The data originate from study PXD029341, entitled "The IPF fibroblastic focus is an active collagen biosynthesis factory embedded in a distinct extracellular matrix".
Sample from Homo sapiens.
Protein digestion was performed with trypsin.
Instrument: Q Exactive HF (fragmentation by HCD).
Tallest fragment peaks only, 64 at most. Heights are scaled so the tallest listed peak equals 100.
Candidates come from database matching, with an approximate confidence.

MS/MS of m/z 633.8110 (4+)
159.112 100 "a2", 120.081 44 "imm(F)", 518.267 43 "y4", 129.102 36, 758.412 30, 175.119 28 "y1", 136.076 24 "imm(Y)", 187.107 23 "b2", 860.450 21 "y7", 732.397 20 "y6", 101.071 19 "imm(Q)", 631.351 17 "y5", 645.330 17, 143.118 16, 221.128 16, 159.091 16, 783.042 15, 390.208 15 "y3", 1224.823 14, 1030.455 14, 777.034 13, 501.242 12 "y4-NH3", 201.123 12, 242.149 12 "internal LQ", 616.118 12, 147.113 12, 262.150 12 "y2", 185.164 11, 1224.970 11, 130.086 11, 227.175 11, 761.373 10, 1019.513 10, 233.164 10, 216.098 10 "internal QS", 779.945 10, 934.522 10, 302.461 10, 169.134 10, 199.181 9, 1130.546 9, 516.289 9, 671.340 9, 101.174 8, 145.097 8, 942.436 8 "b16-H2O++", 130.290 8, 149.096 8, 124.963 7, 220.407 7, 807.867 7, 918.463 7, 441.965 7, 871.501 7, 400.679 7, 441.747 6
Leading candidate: SVSDNDIRKYEM[Oxidation]FAQTLQQSR - 90%
Molecular formula: C106H170N32O38S
Theoretical neutral mass: 2531.2075 Da
Error: +2.9 ppm
Matched intensity: 47%
Order not shown by the fragments: S1-V2, S3-A14